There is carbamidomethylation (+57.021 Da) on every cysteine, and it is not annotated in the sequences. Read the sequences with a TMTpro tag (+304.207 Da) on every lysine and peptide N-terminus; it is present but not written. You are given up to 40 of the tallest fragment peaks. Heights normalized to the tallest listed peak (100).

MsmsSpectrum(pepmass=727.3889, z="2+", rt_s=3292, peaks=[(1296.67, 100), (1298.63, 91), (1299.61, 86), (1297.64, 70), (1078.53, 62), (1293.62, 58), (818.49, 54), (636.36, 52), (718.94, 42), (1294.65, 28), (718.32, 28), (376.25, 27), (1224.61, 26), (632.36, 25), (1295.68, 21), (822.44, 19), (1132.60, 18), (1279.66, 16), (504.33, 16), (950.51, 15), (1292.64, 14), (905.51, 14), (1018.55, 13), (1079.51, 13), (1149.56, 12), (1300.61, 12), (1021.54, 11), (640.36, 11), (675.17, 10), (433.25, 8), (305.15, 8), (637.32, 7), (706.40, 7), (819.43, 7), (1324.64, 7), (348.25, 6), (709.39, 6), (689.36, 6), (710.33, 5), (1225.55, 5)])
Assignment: AGAQGESLNFR
ID confidence: firm, 99%
PTMs: only the fixed ones; Theoretical neutral mass: 1452.7646 Da; Share of listed intensity explained: 41%; Protein match: DUF3830 domain-containing protein (KY5_2971c, A0A291Q8F8); Organism: Streptomyces formicae; Measured neutral mass: 1452.763 Da; Order taken from the database: none
Peak annotations: {"y2-17": 305.15, "a1": 348.25, "b1": 376.25, "b2": 433.25, "b3": 504.33, "b4": 632.36, "y5": 636.36, "y5 iso1": 637.32, "b5": 689.36, "prec-18^2": 718.32, "b6": 818.49, "b6 iso1": 819.43, "y7": 822.44, "b7": 905.51, "y8": 950.51, "b8": 1018.55, "y9": 1021.54, "y10": 1078.53, "y10 iso1": 1079.51, "b9": 1132.60, "b10": 1279.66}

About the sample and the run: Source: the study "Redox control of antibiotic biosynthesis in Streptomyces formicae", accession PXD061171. This sample is of Streptomyces formicae origin. Sample conditions: material: whole-cell biomass; medium: SFM agar; time: 5 days growth. Digestion protease: trypsin. The instrument in this experiment was Orbitrap Eclipse; ions were fragmented by CID. Fragment masses are of low resolution, good to about 0.5 m/z.